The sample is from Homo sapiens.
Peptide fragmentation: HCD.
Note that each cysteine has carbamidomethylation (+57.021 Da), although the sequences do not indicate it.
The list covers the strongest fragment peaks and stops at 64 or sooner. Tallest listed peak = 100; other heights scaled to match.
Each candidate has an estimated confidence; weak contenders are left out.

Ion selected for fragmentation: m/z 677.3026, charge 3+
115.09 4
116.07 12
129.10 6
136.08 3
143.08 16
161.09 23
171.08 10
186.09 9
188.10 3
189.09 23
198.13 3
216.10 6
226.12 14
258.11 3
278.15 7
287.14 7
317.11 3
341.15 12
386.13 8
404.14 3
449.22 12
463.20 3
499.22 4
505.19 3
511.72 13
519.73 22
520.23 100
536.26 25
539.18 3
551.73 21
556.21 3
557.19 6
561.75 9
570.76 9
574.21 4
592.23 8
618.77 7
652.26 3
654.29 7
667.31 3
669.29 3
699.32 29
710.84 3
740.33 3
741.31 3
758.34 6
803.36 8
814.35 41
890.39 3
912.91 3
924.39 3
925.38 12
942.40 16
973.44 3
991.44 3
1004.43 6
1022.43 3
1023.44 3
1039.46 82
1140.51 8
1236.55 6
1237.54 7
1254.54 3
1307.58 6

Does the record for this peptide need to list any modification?
Negative.

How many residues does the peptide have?
19 amino acid residues.

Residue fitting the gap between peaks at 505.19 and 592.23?
They sit 87.04 apart, and that matches serine (S) (residue mass 87.03).

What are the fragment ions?
278.15 = y2, 449.22 = y4, 536.26 = y5, 699.32 = y6, 814.35 = y7, 942.40 = y8, 1039.46 = y9, 520.23 = y9(2+), 1140.51 = y10, 570.76 = y10(2+), 189.09 = b2, 505.19 = b5, 592.23 = b6, 890.39 = b9, 991.44 = b10, 129.10 = y1-H2O, 924.39 = y8-H2O, 925.38 = y8-NH3, 1022.43 = y9-NH3, 511.72 = y9-NH3(2+), 561.75 = y10-H2O(2+), 1236.55 = y11-H2O, 618.77 = y11-H2O(2+), 1307.58 = y12-H2O, 654.29 = y12-H2O(2+), 710.84 = y13-H2O(2+), 171.08 = b2-H2O, 258.11 = b3-H2O, 574.21 = b6-H2O, 758.34 = b8-H2O, 973.44 = b10-H2O, 161.09 = a2, 186.09 = int AN, 188.10 = int NT-CO, 198.13 = int PQ-CO, 216.10 = int NT, 226.12 = int PQ, 287.14 = int ANT, 317.11 = int SDN, 341.15 = int PQD, 404.14 = int SDNS, 136.08 = Imm-Y, 1023.44 = y9-NH3 M+1

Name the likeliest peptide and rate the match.
1) STSDNSIANTPQDYSGNMK (prob. 99%)

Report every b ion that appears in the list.
b2, b5, b6, b9 and b10.

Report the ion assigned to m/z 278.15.
The m/z 278.15 peak is y2, meaning the last 2 residues (MK), charge 1+.